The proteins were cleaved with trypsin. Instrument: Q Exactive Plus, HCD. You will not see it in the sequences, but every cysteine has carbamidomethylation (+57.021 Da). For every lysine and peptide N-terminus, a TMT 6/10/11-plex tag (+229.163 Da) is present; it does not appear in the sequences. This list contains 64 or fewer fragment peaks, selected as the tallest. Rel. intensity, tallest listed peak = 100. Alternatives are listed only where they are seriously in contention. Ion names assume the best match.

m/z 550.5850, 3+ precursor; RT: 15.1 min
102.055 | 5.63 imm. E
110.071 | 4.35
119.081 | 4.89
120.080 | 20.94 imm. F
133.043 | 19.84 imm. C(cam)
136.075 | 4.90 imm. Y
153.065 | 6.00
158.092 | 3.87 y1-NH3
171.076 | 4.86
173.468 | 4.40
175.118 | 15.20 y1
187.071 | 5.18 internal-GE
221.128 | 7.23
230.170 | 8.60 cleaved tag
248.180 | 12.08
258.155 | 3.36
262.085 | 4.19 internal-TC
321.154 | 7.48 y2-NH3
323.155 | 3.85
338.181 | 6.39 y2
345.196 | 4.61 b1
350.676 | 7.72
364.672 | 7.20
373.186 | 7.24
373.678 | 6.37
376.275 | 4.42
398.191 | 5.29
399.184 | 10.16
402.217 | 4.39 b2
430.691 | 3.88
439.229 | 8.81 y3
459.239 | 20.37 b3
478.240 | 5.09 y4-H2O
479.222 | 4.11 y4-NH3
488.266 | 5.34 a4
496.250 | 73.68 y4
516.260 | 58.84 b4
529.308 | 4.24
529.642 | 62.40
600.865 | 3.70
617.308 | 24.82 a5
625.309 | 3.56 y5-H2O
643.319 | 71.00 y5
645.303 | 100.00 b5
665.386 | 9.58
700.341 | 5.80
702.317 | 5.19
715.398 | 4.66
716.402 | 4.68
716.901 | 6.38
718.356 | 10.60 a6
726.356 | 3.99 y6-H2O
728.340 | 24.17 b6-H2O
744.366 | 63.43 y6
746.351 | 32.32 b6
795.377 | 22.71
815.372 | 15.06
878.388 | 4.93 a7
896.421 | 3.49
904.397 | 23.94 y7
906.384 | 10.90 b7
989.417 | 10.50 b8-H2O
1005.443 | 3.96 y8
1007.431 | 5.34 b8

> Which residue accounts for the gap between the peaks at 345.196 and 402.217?
Spacing 57.021 -> glycine (G), residue mass 57.021.

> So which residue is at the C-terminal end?
It is arginine (R).

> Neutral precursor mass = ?
1648.733 Da, where the mass equals 3 times (m/z − 1.00728).

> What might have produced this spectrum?
- N[+0.9840]GGGETCTFGTYR | very high

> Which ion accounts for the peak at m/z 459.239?
m/z: 459.239 | Ion: b3 | Description: the first 3 residues (NGG), charge 1+

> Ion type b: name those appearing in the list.
b1, b2, b3, b4, b5, b6, b7 and b8.

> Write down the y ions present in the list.
y1, y2, y3, y4, y5, y6, y7 and y8.